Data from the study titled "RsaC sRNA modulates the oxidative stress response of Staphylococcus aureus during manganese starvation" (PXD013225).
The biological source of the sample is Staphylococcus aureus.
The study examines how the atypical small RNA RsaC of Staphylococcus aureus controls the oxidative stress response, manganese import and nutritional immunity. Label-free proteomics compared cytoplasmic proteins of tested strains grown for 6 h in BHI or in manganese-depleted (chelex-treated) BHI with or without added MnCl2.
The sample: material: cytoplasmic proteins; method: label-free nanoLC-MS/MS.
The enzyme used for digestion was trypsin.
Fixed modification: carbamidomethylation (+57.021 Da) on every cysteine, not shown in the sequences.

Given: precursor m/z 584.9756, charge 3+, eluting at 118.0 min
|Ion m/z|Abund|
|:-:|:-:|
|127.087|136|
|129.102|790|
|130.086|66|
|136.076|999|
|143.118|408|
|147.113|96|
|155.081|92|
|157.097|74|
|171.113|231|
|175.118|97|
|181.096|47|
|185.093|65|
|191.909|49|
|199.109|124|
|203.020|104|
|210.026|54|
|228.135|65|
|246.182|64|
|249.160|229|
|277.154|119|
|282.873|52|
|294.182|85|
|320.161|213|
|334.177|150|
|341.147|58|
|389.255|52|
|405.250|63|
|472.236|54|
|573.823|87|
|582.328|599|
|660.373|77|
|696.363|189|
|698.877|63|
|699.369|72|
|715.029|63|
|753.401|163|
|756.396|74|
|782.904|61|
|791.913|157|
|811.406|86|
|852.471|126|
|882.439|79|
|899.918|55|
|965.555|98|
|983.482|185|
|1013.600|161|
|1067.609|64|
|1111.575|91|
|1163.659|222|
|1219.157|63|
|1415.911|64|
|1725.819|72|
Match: GLADTALKTADSGYLTR
Confidence in the match: 0.99
Mods: none | Theoretical neutral mass: 1751.9054 Da | Mass error: -0.2 ppm | Share of listed intensity explained: 41% | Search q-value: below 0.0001 | Neutral mass: 1751.905 Da
Fragment ions:
mz,ion
136.076,imm(Y)
143.118,a2
171.113,b2
696.363,y6
983.482,y9
753.401,b8-NH3
791.913,y15++
334.177,GYL internal
175.118,y1
1111.575,y10
811.406,y7
882.439,y8
756.396,y14++
698.877,y13++
782.904,y15-H2O++
389.255,y3
Looks chimeric with: GVYLGVPTLVNQHGAVK, 3+, precursor 584.67. Ions: y1 147.113, b2 157.097, y2 246.182, b3 320.161, y8 852.471, y9 965.555, y11 1163.659